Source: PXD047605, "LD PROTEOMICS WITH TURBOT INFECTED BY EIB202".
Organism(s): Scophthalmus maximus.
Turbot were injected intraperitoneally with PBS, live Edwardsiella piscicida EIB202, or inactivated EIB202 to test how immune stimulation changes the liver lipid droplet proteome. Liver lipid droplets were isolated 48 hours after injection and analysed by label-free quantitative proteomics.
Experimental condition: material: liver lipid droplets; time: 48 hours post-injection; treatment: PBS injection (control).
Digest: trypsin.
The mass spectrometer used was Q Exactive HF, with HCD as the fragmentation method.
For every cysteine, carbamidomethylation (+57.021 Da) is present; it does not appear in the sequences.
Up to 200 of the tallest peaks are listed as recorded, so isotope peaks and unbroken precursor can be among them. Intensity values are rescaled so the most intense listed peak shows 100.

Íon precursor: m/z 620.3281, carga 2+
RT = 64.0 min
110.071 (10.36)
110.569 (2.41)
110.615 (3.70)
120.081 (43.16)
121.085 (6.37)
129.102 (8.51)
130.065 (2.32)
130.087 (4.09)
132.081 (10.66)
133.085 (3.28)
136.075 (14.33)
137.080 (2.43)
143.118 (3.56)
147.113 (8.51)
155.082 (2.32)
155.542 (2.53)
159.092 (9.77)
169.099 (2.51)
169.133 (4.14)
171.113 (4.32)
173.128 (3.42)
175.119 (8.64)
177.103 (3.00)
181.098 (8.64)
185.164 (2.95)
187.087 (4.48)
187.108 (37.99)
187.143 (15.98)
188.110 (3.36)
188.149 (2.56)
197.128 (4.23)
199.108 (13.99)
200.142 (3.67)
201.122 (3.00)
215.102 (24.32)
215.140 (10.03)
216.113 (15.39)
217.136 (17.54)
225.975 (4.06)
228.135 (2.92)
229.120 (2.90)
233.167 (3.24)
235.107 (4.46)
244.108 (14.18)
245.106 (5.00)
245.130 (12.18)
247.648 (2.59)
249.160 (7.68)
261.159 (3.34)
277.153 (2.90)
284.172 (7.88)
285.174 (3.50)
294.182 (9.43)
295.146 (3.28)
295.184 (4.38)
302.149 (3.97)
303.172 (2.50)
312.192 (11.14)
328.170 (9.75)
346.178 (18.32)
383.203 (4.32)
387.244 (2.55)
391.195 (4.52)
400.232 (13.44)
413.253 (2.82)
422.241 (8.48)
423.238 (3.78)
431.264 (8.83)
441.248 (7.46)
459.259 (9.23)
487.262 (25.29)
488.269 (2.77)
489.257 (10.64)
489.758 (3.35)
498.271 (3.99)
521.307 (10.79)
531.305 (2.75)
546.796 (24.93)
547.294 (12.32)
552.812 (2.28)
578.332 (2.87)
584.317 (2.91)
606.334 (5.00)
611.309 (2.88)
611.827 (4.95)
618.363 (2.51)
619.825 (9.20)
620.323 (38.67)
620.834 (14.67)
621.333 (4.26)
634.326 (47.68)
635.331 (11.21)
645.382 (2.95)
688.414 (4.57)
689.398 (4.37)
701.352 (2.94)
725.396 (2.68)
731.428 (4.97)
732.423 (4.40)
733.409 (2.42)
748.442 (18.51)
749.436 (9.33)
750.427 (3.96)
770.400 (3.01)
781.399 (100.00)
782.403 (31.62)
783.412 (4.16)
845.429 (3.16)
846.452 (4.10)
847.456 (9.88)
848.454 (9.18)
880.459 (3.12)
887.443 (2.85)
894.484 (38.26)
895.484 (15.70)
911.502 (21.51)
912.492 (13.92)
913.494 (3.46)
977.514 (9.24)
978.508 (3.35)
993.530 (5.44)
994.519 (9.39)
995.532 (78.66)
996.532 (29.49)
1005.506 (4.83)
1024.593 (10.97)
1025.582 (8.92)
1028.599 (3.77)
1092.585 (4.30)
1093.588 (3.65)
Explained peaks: 175.119 (y1); 303.172 (y3); 400.232 (y4); 487.262 (y5); 634.326 (y6); 781.399 (y7); 894.484 (y8); 995.532 (y9); 498.271 (y9 2+); 1092.585 (y10); 546.796 (y10 2+); 245.130 (b2); 346.178 (b3); 459.259 (b4); 606.334 (b5); 383.203 (y4-NH3); 977.514 (y9-H2O); 489.257 (y9-H2O 2+); 328.170 (b3-H2O); 441.248 (b4-H2O); 217.136 (a2); 431.264 (a4); 578.332 (a5); 611.827 (p-NH3 2+); 169.099 (PA internal); 171.113 (PT-CO internal); 181.098 (PT-H2O internal); 187.143 (TI-CO internal); 197.128 (TI-H2O internal); 199.108 (PT internal); 215.140 (TI internal); 233.167 (IF-CO internal); 235.107 (FS internal); 261.159 (IF internal); 294.182 (PTI-H2O internal); 295.146 (FF internal); 312.192 (PTI internal); 120.081 (immonium F); 121.085 (immonium F iso1); 295.184 (PTI-H2O internal iso1); 488.269 (y5 iso1); 489.758 (y9-H2O 2+ iso1); 547.294 (y10 2+ iso1); 635.331 (y6 iso1); 782.403 (y7 iso1); 783.412 (y7 iso2); 895.484 (y8 iso1); 996.532 (y9 iso1); 1093.588 (y10 iso1)
Top candidate: FPTIFFSPAGR
Confidence: very strong, 99%
Elemental formula: C61H86N14O14
Calculated monoisotopic mass: 1238.6448 Da
Bond coverage: 9 of 10
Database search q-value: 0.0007
Measured neutral mass: 1238.642 Da
Peptide ends: one end was not made by the enzyme